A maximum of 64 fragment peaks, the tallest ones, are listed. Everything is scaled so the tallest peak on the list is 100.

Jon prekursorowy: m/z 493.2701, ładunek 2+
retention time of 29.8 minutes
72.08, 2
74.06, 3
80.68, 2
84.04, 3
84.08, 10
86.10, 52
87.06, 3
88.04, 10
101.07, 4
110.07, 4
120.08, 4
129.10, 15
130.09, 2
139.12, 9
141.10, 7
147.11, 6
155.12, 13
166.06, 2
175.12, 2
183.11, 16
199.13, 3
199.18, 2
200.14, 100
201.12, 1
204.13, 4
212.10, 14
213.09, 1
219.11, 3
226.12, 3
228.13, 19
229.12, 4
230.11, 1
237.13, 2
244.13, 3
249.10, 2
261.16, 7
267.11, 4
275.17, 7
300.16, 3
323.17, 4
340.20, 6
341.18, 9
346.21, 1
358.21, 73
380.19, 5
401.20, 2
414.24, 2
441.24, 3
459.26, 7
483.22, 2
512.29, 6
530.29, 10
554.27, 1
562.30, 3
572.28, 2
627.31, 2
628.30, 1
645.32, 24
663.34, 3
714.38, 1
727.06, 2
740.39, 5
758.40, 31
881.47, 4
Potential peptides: {"NIIDATPNK": "very strong, 99%"}
Modifications: none; Elemental formula: C42H72N12O15; Backbone bonds with an ion: 7 of 8; Stretches of unproven order: N1-I2
Fragment matches: a2 200.14; y3 358.21; imm L/I 86.10; y7 758.40; y6 645.32; b2 228.13; y1-H2O 129.10; PN internal 212.10; imm D 88.04; imm K-NH3 84.08; y5 530.29; y3-NH3 341.18; y2 261.16; y4 459.26; y3-H2O 340.20; y5-H2O 512.29; y1 147.11; y7-H2O 740.39; ID internal 229.12; IDA internal 300.16; a1 87.06; y2-NH3 244.13; y4-H2O 441.24; imm T 74.06; y1-NH3 130.09; IDAT internal 401.20; y6-H2O 627.31; ID-CO internal 201.12

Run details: Recorded for this sample: organism: Treponema phagedenis; material: cell pellet. For digestion, trypsin was used. MS/MS acquired on Q Exactive.